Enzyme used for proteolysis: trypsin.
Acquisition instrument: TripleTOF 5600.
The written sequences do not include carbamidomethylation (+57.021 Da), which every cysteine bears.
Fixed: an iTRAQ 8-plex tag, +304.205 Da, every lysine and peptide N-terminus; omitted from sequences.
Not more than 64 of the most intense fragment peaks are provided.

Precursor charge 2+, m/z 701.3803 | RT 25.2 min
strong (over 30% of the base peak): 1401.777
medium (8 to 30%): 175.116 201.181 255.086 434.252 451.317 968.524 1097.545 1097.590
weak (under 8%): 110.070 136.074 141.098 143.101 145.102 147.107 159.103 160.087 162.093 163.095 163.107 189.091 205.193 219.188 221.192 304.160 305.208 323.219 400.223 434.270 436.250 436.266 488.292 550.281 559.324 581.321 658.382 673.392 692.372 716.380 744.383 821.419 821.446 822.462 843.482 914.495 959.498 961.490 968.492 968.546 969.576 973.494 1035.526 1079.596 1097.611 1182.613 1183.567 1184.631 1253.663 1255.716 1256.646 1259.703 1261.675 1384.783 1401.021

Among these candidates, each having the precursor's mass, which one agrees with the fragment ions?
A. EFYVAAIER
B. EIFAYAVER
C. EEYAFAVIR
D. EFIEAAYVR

A, peptide EFYVAAIER.

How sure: high, 99%
Matched peaks:
imm. Y	136.074
y1	175.116
y2	304.160
whole tag	305.208
y3-NH3	400.223
b1	434.252
y4	488.292
y5	559.324
b2	581.321
y6	658.382
precursor-H2O++	692.372
a3	716.380
b3	744.383
y7	821.446
b5	914.495
y8	968.524